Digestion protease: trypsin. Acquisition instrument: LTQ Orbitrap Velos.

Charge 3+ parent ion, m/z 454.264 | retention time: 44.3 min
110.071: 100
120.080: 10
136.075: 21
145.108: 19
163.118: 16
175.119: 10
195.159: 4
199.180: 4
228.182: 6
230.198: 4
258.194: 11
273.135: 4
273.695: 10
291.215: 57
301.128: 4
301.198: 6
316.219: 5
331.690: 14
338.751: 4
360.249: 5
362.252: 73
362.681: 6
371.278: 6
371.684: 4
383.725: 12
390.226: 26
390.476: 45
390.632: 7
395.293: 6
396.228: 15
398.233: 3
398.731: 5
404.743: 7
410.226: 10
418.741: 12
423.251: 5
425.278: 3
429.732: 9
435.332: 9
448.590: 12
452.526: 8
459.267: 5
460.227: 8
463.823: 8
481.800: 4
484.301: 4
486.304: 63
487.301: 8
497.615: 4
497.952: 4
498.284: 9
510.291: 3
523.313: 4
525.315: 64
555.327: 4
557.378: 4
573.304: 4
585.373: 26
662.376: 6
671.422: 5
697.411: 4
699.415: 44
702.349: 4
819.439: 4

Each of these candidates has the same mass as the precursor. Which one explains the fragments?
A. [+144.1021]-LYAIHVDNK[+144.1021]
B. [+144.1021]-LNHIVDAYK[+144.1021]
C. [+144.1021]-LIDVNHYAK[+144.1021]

C = [+144.1021]-LIDVNHYAK[+144.1021]. Matched b and y fragment ions: 2 for A, 4 for B and 11 for C.

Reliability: 99%
Interpreted peaks:
ion	m/z
imm. H	110.07
imm. Y	136.08
intact tag	145.11
a1	230.20
b1	258.19
int HY-CO	273.14
y1	291.22
int HY	301.13
y4^2+	331.69
y2	362.25
b2	371.28
b6-NH3^2+	410.23
b6^2+	418.74
y6-NH3^2+	429.73
p-NH3^3+	448.59
b3	486.30
y3	525.32
a4	557.38
b4	585.37
y4	662.38
a5	671.42
b5	699.42